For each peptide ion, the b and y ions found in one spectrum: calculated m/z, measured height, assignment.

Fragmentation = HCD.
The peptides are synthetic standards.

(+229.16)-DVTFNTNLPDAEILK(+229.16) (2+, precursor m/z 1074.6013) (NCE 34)
[345.197, 52] b1
[376.276, 76] y1
[444.266, 42] b2
[489.360, 49] y2
[545.313, 46] b3
[602.444, 31] y3
[692.382, 29] b4
[731.486, 12] y4
[802.524, 49] y5
[806.425, 28] b5
[907.472, 18] b6
[917.551, 5] y6
[1014.603, 100] y7
[1021.515, 47] b7
[1127.687, 16] y8
[1134.599, 57] b8
[1241.730, 12] y9
[1342.778, 10] y10
[1346.679, 13] b10
[1417.716, 2] b11
[1456.821, 9] y11
[1546.759, 6] b12
[1603.889, 4] y12
[1659.843, 3] b13
[1704.937, 4] y13
[1772.927, 2] b14
[1804.005, 1] y14

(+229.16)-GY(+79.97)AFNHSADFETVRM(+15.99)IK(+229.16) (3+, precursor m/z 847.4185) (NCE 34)
[287.192, 20] b1
[376.276, 100] y1
[489.360, 34] y2
[496.810, 19] y6 2+
[500.218, 25] b6 2+
[530.221, 40] b2
[543.734, 25] b7 2+
[601.258, 27] b3
[634.865, 99] y8 2+
[636.395, 13] y3
[636.766, 65] b9 2+
[692.379, 10] y9 2+
[710.300, 9] b10 2+
[748.327, 29] b4
[771.413, 20] y11 2+
[839.943, 15] y12 2+
[862.370, 79] b5
[952.930, 17] b14 2+
[970.499, 10] y14 2+
[999.429, 20] b6
[1272.525, 40] b9

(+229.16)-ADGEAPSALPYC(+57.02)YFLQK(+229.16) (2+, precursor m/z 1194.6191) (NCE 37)
[301.207, 21] b1
[376.276, 57] y1
[416.234, 71] b2
[473.256, 13] b3
[504.334, 42] y2
[602.298, 100] b4
[617.418, 36] y3
[673.335, 80] b5
[674.352, 22] y8 2+
[764.487, 22] y4
[770.388, 6] b6
[857.420, 24] b7
[927.550, 11] y5
[928.457, 47] b8
[1041.541, 52] b9
[1087.581, 8] y6
[1250.644, 4] y7
[1347.697, 32] y8
[1715.903, 3] y12

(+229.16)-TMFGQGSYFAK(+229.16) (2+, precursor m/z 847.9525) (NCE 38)
[331.218, 100] b1
[376.276, 94] y1
[447.313, 66] y2
[462.258, 90] b2
[594.381, 47] y3
[609.327, 44] b3
[666.348, 33] b4
[757.445, 29] y4
[794.407, 39] b5
[844.477, 20] y5
[851.428, 21] b6
[901.498, 47] y6
[938.460, 38] b7
[1029.557, 13] y7
[1086.578, 38] y8
[1101.524, 25] b8
[1233.646, 18] y9
[1248.592, 18] b9
[1319.629, 12] b10
[1364.687, 14] y10

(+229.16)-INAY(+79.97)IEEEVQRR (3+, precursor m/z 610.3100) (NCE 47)
[166.114, 3] y2 2+
[175.119, 89] y1
[279.677, 12] y4 2+
[331.220, 3] y2
[343.254, 38] b1
[344.198, 9] y5 2+
[408.720, 11] y6 2+
[457.297, 78] b2
[473.241, 3] y7 2+
[528.334, 100] b3
[529.783, 3] y8 2+
[558.347, 3] y4
[771.364, 31] b4
[816.432, 3] y6
[884.448, 5] b5
[945.475, 3] y7

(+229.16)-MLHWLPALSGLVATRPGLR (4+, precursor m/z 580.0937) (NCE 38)
[175.119, 9] y1
[306.180, 19] b3 2+
[361.211, 7] b1
[385.735, 3] y7 2+
[399.220, 27] b4 2+
[435.269, 1] y8 2+
[442.277, 9] y4
[455.762, 8] b5 2+
[469.953, 3] y14 3+
[474.295, 26] b2
[504.289, 1] b6 2+
[520.322, 4] y10 2+
[563.838, 14] y11 2+
[611.354, 73] b3
[620.380, 22] y12 2+
[655.899, 21] y13 2+
[668.376, 3] b10 2+
[699.426, 1] y6
[704.425, 100] y14 2+
[760.967, 9] y15 2+
[770.463, 3] y7
[797.433, 6] b4
[869.532, 3] y8
[910.517, 4] b5
[1126.669, 2] y11

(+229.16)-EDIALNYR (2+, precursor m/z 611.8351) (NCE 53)
[175.119, 31] y1
[338.182, 6] y2
[359.213, 15] b1
[452.225, 2] y3
[474.240, 100] b2
[565.309, 1] y4
[587.324, 21] b3
[636.346, 1] y5
[658.361, 12] b4
[749.430, 2] y6

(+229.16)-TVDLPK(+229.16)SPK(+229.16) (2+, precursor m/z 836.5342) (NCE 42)
[331.218, 26] b1
[376.276, 13] y1
[430.286, 10] b2
[473.328, 49] y2
[507.839, 15] y5 2+
[545.313, 100] b3
[556.858, 3] b6 2+
[560.361, 20] y3
[564.381, 13] y6 2+
[600.374, 2] b7 2+
[621.895, 2] y7 2+
[658.397, 20] b4
[755.450, 3] b5
[917.618, 4] y4
[1014.671, 21] y5
[1112.708, 4] b6
[1127.755, 9] y6
[1199.740, 3] b7
[1242.782, 2] y7
[1341.851, 1] y8

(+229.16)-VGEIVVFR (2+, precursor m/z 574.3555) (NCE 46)
[175.119, 59] y1
[322.187, 10] y2
[329.239, 12] b1
[386.260, 10] b2
[421.256, 6] y3
[515.303, 100] b3
[520.324, 5] y4
[628.387, 63] b4
[633.408, 10] y5
[727.455, 25] b5
[762.451, 1] y6
[819.472, 9] y7
[826.524, 2] b6

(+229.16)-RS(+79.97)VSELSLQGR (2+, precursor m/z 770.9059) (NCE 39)
[175.119, 100] y1
[232.140, 29] y2
[360.199, 16] y3
[386.271, 75] b1
[434.710, 9] b5 2+
[473.283, 15] y4
[560.315, 23] y5
[673.399, 55] y6
[802.442, 13] y7
[889.474, 28] y8
[988.542, 49] y9

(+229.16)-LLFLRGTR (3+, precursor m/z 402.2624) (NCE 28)
[175.119, 32] y1
[245.148, 5] y4 2+
[276.167, 4] y2
[301.690, 9] y5 2+
[333.188, 62] y3
[343.254, 36] b1
[375.224, 7] y6 2+
[431.767, 20] y7 2+
[436.800, 26] b5 2+
[456.338, 100] b2
[465.310, 7] b6 2+
[515.834, 26] b7 2+
[603.407, 74] b3
[716.491, 7] b4
[749.442, 2] y6